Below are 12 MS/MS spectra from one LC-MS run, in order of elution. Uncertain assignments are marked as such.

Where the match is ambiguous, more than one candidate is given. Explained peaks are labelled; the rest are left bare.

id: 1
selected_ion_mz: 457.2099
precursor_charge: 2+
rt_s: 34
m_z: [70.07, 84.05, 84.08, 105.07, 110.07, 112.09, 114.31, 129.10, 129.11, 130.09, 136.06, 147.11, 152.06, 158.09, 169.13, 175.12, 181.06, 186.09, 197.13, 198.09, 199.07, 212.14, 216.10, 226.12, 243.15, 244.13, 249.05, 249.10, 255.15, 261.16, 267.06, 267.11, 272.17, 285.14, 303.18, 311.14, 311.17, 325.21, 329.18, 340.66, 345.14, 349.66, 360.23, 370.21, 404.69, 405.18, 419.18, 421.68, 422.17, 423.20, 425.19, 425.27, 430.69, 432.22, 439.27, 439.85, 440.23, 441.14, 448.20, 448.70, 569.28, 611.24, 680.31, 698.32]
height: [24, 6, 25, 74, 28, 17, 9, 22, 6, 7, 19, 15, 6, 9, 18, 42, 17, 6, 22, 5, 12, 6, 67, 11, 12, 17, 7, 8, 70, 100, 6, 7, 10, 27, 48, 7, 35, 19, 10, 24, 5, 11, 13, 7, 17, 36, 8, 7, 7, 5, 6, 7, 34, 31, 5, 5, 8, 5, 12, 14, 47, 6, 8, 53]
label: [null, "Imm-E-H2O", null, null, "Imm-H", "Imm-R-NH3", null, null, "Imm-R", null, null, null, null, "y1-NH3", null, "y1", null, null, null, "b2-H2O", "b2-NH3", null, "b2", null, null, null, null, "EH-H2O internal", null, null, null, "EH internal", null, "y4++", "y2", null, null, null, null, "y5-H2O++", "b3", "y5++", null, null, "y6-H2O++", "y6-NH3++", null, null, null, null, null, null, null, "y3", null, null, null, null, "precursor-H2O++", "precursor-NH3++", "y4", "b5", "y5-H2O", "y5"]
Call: SQEHEQR (prob. 99%)
Elemental formula: C35H56N14O15; Monoisotopic mass: 912.4050 Da; Backbone bonds with an ion: 5 of 6; Order not shown by the fragments: S1-Q2

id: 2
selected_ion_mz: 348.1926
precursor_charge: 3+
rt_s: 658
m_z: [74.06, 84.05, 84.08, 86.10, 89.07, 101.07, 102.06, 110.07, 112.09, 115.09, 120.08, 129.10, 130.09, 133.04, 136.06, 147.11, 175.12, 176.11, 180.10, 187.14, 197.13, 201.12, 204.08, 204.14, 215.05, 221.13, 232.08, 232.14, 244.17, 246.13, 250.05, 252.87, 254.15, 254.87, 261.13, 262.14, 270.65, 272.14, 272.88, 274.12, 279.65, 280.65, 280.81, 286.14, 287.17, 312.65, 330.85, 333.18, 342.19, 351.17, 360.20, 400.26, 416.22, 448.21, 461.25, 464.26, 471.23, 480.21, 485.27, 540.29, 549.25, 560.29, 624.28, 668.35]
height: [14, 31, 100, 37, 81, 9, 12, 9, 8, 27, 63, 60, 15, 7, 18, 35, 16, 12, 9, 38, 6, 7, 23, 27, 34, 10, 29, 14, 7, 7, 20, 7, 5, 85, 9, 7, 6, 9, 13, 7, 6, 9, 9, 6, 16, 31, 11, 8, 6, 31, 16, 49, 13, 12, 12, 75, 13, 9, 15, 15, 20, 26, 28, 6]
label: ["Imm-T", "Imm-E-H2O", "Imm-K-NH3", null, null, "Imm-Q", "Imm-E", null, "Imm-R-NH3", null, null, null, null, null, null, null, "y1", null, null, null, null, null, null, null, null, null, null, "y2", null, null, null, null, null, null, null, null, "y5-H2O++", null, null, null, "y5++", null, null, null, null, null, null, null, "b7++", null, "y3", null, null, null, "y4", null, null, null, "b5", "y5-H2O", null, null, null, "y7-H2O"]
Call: KVEGAPTQGR (prob. 90%)
Elemental formula: C43H75N15O15; Monoisotopic mass: 1041.5567 Da; Backbone bonds with an ion: 5 of 9; Order not shown by the fragments: K1-A5

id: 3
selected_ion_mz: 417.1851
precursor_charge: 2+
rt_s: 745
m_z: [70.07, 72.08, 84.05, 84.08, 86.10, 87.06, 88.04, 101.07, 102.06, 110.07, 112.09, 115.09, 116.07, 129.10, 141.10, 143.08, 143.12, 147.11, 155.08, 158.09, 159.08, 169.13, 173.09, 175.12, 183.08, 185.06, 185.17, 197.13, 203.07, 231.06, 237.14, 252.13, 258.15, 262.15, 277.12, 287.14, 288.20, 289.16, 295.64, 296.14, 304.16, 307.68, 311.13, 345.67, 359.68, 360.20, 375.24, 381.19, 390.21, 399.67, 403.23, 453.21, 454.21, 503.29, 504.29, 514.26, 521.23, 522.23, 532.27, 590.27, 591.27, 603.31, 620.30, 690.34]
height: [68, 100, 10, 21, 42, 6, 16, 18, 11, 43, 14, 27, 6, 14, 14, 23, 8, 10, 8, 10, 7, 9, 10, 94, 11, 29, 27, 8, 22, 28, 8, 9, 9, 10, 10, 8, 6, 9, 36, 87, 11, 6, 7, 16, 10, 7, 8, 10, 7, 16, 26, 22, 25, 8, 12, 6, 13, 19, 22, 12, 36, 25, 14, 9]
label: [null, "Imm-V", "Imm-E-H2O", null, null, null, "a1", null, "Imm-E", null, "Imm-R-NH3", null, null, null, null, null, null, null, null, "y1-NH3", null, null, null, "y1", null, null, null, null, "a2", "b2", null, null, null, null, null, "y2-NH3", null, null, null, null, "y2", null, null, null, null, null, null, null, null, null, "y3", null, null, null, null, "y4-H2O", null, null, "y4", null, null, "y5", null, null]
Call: DDAEVER (prob. 98%)
Elemental formula: C32H52N10O16; Monoisotopic mass: 832.3563 Da; Backbone bonds with an ion: 5 of 6; Order not shown by the fragments: none

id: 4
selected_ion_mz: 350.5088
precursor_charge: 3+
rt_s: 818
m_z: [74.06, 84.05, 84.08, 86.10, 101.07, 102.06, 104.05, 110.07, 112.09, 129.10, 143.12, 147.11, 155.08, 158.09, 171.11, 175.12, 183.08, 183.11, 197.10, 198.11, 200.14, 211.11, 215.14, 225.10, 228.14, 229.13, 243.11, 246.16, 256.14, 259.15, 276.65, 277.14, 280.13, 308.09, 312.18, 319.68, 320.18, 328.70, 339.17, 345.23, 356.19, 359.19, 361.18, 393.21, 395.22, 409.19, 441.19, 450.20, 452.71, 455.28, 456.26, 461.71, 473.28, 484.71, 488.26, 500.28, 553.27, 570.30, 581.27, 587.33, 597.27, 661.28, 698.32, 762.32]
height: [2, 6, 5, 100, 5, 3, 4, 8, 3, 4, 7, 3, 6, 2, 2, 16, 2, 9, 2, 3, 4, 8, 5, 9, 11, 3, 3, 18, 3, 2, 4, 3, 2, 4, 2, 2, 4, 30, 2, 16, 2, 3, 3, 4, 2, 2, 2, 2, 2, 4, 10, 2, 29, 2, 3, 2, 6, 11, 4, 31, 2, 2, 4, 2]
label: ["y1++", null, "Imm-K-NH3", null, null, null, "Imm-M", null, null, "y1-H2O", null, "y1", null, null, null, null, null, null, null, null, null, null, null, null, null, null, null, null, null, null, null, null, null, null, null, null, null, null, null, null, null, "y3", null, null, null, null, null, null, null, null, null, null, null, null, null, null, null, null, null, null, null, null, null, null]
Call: M(+15.99)MVANKPDK (prob. 55%); else MM(+15.99)VANKPDK (prob. 15%)

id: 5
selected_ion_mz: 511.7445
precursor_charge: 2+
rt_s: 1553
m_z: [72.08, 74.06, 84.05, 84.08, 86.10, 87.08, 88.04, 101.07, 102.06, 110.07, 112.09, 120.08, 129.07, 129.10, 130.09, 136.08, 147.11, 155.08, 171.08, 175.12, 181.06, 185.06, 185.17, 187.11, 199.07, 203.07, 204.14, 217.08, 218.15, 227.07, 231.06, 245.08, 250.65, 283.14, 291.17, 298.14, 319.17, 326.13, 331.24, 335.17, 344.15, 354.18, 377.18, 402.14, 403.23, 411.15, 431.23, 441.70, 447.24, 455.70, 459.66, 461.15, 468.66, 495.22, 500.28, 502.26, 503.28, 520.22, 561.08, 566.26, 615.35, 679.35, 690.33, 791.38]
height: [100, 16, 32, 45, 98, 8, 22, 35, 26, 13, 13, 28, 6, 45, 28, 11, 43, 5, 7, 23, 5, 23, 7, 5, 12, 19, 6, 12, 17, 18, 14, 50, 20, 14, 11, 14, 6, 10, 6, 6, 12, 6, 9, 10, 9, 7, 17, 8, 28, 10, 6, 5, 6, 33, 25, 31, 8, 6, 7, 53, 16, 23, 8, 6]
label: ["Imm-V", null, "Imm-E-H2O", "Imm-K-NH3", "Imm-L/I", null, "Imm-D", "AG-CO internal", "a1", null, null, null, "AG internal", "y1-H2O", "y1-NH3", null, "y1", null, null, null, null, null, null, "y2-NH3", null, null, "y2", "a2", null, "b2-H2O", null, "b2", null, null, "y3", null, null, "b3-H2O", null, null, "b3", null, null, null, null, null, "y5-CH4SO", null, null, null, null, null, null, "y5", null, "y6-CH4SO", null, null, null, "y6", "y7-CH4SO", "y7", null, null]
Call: EDVLAGM(+15.99)SGK (prob. 99%)
Elemental formula: C41H71N11O17S; Monoisotopic mass: 1021.4750 Da; Backbone bonds with an ion: 7 of 9; Order not shown by the fragments: E1-D2, G6-M7

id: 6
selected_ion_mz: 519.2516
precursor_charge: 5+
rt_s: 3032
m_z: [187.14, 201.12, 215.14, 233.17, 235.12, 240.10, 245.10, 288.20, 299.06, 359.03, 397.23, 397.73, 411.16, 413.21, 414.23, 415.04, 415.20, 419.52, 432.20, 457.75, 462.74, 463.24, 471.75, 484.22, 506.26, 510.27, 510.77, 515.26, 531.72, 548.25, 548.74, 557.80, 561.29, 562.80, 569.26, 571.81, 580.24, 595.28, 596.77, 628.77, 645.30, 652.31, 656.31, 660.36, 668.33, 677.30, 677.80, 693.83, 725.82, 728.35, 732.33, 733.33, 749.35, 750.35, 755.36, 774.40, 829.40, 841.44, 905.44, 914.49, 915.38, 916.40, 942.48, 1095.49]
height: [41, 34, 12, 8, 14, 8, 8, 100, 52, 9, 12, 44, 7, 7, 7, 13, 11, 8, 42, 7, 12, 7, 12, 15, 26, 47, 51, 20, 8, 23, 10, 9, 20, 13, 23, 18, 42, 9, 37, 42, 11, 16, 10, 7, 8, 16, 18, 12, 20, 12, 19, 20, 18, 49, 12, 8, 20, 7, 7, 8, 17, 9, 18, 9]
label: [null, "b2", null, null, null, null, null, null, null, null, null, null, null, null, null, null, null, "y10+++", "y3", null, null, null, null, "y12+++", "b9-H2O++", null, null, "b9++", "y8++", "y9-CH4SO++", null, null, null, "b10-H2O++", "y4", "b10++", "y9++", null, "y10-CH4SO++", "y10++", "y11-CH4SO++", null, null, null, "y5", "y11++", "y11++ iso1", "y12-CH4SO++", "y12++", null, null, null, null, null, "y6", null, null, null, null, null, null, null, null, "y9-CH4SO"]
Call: TVTIENHPHLPPPPM(+15.99)C(+57.02)SVHPC(+57.02)R (prob. 99%)
Elemental formula: C111H174N34O32S3; Monoisotopic mass: 2591.2196 Da; Backbone bonds with an ion: 11 of 21; Order not shown by the fragments: T1-V2, T3-H9, M15-C16, P20-R22

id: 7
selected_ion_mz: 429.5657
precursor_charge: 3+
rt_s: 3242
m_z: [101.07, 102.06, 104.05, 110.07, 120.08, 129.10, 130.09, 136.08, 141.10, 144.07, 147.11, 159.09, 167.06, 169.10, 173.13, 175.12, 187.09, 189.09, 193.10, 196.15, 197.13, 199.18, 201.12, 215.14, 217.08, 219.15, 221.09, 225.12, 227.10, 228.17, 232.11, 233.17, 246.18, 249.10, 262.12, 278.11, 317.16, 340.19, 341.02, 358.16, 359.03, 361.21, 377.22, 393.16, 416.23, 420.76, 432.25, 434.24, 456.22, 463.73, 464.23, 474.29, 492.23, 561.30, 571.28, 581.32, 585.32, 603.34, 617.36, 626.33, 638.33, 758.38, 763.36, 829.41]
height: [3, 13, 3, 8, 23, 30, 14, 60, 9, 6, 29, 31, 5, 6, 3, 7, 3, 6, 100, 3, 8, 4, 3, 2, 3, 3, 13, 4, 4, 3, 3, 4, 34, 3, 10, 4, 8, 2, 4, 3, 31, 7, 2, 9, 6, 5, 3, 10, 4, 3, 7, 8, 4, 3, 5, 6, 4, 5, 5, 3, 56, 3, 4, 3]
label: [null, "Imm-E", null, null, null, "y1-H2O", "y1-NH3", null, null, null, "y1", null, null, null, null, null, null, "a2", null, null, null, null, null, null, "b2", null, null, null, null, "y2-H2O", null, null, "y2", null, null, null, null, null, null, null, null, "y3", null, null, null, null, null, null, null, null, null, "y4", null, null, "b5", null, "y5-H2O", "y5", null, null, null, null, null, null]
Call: DTKPELEIDVK (prob. 99%)
Elemental formula: C56H95N13O21; Monoisotopic mass: 1285.6765 Da; Backbone bonds with an ion: 7 of 10; Order not shown by the fragments: D1-T2, K3-E5
Probably mixed in: GYGFGMVK, charge 2, m/z 429.71; its peaks: 221.09 b2, 278.11 b3, 377.22 y3, 434.24 y4, 581.32 y5, 638.33 y6

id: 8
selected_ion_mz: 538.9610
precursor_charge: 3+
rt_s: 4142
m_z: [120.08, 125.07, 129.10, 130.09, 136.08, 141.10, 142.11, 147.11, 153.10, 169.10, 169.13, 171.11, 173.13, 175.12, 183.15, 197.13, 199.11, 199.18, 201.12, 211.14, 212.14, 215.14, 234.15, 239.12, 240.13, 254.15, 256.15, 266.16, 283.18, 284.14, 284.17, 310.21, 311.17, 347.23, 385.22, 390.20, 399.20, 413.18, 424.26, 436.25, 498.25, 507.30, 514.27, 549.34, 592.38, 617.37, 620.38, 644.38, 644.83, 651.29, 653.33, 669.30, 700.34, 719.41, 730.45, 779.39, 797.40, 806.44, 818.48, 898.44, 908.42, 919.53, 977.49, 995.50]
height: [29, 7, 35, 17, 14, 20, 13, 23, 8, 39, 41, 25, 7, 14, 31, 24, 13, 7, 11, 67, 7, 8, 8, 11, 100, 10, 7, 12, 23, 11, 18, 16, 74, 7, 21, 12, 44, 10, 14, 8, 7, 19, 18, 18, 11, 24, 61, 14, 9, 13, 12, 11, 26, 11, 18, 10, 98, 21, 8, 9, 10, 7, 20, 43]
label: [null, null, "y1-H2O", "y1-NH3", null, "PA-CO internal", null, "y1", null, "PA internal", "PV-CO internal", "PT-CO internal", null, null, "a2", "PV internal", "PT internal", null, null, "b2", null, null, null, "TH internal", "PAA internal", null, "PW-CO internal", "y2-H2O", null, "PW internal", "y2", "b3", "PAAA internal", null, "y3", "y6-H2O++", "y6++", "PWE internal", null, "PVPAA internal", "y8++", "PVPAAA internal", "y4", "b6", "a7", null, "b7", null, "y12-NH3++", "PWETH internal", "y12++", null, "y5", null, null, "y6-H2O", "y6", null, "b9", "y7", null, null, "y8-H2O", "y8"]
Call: LPVPAAAPTPWETHK (prob. 99%)
Elemental formula: C76H115N19O20; Monoisotopic mass: 1613.8566 Da; Backbone bonds with an ion: 11 of 14; Order not shown by the fragments: L1-P2, P4-A6

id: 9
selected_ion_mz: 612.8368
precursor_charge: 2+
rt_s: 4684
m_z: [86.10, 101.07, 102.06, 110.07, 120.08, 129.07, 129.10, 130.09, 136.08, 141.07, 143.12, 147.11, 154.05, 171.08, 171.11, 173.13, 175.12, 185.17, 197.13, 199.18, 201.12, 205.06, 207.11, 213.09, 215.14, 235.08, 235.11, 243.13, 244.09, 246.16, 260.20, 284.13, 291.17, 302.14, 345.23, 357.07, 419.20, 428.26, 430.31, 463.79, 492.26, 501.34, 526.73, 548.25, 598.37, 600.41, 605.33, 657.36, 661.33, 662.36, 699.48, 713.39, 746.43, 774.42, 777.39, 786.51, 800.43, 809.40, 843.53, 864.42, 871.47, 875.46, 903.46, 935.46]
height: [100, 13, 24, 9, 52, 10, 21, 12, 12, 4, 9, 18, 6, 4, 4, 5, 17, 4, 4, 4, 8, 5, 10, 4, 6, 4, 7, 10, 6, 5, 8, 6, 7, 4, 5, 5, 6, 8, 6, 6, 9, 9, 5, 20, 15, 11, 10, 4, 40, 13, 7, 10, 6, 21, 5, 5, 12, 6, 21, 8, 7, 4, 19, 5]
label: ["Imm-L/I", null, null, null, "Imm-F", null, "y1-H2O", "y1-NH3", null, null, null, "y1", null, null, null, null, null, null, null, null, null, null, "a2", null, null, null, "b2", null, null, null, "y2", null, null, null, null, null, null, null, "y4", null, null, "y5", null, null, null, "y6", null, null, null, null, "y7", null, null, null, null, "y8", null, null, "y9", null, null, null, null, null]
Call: FSM(+15.99)GSVVAGLLK (prob. 99%)
Elemental formula: C55H93N13O16S; Monoisotopic mass: 1223.6584 Da; Backbone bonds with an ion: 9 of 11; Order not shown by the fragments: F1-S2, G9-L10
Probably mixed in: RFDEILEASDGIM(+15.99)VAR, charge 3, m/z 613.31; its peaks: 175.12 y1, 246.16 y2, 345.23 y3, 419.20 b3, 492.26 y4, 548.25 b4, 661.33 b5, 774.42 b6, 864.42 y8, 903.46 b7, 935.46 y9

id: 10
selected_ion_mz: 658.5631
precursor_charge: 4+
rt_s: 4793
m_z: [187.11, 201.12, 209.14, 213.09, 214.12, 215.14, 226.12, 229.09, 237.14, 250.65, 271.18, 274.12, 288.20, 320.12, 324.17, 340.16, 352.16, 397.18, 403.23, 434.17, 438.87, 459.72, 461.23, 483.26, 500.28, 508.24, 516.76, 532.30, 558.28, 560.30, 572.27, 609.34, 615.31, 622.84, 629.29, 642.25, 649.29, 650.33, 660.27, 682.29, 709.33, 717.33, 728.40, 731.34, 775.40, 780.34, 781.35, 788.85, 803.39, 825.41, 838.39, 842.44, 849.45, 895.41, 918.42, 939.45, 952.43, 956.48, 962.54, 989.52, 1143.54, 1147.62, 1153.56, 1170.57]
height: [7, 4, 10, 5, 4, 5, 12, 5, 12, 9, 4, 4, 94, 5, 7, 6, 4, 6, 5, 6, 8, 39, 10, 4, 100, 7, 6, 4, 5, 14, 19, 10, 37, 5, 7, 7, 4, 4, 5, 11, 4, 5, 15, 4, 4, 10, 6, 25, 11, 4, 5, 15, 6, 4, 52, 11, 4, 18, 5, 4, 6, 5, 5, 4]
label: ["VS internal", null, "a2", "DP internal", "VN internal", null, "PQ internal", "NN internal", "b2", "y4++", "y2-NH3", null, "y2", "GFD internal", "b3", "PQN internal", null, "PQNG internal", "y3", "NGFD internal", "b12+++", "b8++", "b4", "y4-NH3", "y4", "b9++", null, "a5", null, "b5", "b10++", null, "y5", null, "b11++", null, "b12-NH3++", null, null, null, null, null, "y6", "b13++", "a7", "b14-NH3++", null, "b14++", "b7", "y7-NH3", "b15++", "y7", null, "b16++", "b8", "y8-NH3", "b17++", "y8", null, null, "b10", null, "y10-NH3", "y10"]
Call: HVSHVGWDPQNGFDVNNLDPDLR (prob. 99%)
Elemental formula: C115H167N35O37; Monoisotopic mass: 2630.2262 Da; Backbone bonds with an ion: 19 of 22; Order not shown by the fragments: H1-V2, G6-W7, L22-R23

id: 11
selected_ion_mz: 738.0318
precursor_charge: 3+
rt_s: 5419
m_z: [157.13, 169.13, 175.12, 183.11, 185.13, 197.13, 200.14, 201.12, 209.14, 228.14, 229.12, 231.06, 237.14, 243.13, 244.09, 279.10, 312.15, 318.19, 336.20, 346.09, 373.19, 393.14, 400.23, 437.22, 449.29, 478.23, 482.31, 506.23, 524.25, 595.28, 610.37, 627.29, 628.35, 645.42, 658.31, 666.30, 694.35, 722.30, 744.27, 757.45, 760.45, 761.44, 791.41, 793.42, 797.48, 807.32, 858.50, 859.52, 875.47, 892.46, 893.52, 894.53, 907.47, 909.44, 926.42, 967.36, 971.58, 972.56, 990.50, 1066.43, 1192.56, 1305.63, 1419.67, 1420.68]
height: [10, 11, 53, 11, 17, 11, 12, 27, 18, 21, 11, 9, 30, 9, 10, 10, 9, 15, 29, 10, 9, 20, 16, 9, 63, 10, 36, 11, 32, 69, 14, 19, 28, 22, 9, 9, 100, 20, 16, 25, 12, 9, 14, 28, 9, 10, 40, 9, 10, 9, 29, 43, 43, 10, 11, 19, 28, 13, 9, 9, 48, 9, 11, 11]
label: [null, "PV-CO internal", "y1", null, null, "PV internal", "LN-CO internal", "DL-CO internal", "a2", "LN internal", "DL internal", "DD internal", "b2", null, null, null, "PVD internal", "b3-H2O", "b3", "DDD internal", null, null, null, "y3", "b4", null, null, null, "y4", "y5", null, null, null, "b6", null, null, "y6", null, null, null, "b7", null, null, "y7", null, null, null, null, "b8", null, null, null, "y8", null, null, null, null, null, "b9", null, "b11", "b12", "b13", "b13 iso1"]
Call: HVVLPVDDDSDLNVVASFDR (prob. 99%)
Elemental formula: C96H150N26O34; Monoisotopic mass: 2211.0808 Da; Backbone bonds with an ion: 15 of 19; Order not shown by the fragments: H1-V2, P5-V6, S10-D11, F18-D19
Probably mixed in: FGGEHVPNSPFQVTALAGDQPSVQPPLR, charge 4, m/z 737.13; its peaks: 482.31 y4, 610.37 y5, 627.29 b6, 893.52 y8

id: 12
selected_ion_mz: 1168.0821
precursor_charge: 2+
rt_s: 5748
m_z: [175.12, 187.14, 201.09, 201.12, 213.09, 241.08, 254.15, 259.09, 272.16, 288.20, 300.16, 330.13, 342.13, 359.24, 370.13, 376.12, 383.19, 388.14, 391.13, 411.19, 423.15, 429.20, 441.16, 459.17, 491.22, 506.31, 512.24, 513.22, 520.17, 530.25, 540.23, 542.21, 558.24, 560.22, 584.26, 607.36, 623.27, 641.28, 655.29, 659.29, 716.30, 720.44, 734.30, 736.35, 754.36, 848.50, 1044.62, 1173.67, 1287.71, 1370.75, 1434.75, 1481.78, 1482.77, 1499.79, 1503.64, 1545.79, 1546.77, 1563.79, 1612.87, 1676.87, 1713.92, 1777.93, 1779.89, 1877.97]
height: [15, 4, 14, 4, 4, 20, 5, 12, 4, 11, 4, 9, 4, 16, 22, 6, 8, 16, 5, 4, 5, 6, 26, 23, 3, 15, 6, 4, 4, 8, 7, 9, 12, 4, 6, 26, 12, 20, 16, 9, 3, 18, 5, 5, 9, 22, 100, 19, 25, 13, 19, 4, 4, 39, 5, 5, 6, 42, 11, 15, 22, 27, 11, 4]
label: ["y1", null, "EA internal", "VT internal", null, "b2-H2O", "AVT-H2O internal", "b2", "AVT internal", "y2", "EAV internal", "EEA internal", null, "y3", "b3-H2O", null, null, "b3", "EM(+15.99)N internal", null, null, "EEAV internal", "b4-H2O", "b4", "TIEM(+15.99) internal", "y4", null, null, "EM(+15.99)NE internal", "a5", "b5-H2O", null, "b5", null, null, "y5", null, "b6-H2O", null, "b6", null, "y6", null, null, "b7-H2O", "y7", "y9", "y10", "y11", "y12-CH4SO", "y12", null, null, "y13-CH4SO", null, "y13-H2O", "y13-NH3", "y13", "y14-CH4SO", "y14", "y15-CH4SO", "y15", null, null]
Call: EEEAVTIEM(+15.99)NEPVQLTFALR (prob. 99%)
Elemental formula: C101H163N25O36S; Monoisotopic mass: 2334.1413 Da; Backbone bonds with an ion: 17 of 19; Order not shown by the fragments: P12-V13

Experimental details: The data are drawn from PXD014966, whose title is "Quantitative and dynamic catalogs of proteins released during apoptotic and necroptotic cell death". The sample was sourced from Homo sapiens. Urea denaturation and sonication, DTT reduction, iodoacetamide alkylation, LysC/trypsin overnight digestion, C18 StageTip cleanup; label-free LC-MS/MS on Orbitrap instruments. Experimental condition: time: 7 h; method: label-free. Protein cleavage by trypsin. Dissociation method: HCD.